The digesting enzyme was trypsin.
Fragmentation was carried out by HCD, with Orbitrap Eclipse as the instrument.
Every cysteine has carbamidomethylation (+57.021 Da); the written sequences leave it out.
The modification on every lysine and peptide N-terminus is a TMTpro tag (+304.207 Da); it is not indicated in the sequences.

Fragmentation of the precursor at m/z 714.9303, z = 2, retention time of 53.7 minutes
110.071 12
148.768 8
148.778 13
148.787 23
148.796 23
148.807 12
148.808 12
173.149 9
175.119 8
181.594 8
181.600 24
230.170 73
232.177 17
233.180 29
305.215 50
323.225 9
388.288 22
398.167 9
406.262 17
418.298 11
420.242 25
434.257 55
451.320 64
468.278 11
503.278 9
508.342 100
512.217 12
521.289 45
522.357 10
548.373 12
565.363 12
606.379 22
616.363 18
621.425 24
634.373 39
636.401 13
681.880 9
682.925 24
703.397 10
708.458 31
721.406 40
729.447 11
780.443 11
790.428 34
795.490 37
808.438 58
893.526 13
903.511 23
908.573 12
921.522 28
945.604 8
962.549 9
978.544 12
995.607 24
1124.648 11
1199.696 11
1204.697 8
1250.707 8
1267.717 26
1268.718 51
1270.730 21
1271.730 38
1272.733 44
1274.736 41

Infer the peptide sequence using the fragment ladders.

The precursor ion (m/z 714.9303, charge 2+) has a neutral mass of 1427.846 Da.

y ladder as read from the C-terminus, with water plus a proton (19.018) as the base:
y1 451.320: +432.302 = K(+304.21)
y2 508.342: +57.022 = G
y3 621.425: +113.083 = L/I
y4 708.458: +87.033 = S
y5 795.490: +87.032 = S
y6 908.573: +113.083 = L/I
y7 995.607: +87.034 = S
The whole peptide (MH+) lies 433.25 above the last y ion, matching E with the terminal +304.21

b ladder as read from the N-terminus, with a proton (1.007) as the base:
b1 434.257: +433.250 = E with the terminal +304.21
b2 521.289: +87.032 = S
b3 634.373: +113.084 = L/I
b4 721.406: +87.033 = S
b5 808.438: +87.032 = S
b6 921.522: +113.084 = L/I
b7 978.544: +57.022 = G
Going from the last b ion to the whole peptide (MH+ minus water): 432.30 = K(+304.21)

The peptide that matches is ESLSSIGK, with a calculated mass of 1427.848 Da. Caveat: nothing in these steps tells L from I.

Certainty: secure
Matched peaks: 305.22 intact tag | 406.26 a1 | 434.26 b1 | 451.32 y1 | 503.28 b2-H2O | 508.34 y2 | 521.29 b2 | 606.38 a3 | 616.36 b3-H2O | 621.43 y3 | 634.37 b3 | 703.40 b4-H2O | 708.46 y4 | 721.41 b4 | 780.44 a5 | 790.43 b5-H2O | 795.49 y5 | 808.44 b5 | 893.53 a6 | 903.51 b6-H2O | 908.57 y6 | 921.52 b6 | 978.54 b7 | 995.61 y7